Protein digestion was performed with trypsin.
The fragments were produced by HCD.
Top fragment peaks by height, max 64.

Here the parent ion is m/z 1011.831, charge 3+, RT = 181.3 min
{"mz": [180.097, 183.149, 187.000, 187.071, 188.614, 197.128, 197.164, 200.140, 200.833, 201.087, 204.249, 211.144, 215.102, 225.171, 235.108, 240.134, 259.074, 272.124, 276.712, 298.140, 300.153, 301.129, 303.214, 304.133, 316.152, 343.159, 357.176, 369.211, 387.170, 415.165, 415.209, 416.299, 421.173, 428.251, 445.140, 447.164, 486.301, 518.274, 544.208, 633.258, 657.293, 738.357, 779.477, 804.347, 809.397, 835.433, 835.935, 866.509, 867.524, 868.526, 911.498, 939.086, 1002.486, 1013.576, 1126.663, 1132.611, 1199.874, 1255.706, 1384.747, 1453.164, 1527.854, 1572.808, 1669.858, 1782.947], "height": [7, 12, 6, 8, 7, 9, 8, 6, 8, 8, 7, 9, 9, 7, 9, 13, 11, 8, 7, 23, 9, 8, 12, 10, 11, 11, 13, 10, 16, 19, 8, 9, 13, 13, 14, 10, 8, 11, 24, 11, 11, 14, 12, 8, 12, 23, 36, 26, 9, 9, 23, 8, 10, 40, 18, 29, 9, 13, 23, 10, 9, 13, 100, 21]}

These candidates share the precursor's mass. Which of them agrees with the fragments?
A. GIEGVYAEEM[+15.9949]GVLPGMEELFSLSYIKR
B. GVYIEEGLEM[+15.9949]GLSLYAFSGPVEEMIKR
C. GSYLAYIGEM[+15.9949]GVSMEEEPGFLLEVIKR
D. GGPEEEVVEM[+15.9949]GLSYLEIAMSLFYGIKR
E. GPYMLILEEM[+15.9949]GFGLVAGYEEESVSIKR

It is A, GIEGVYAEEM[+15.9949]GVLPGMEELFSLSYIKR. The matched b and y ions number 14 for A, 2 for B, 2 for C, 2 for D and 2 for E.

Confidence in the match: strong
Peak annotations: 200.140 [y3-NH3++] | 300.153 [b3+] | 303.214 [y2+] | 304.133 [int M[+15.9949]GV] | 357.176 [b4+] | 415.165 [int PGME] | 416.299 [y3+] | 544.208 [int PGMEE] | 657.293 [int PGMEEL] | 779.477 [y6+] | 835.433 [y14++] | 835.935 [y14++ iso1] | 866.509 [y7+] | 1013.576 [y8+] | 1126.663 [y9+] | 1255.706 [y10+] | 1384.747 [y11+] | 1572.808 [y13+] | 1669.858 [y14+] | 1782.947 [y15+]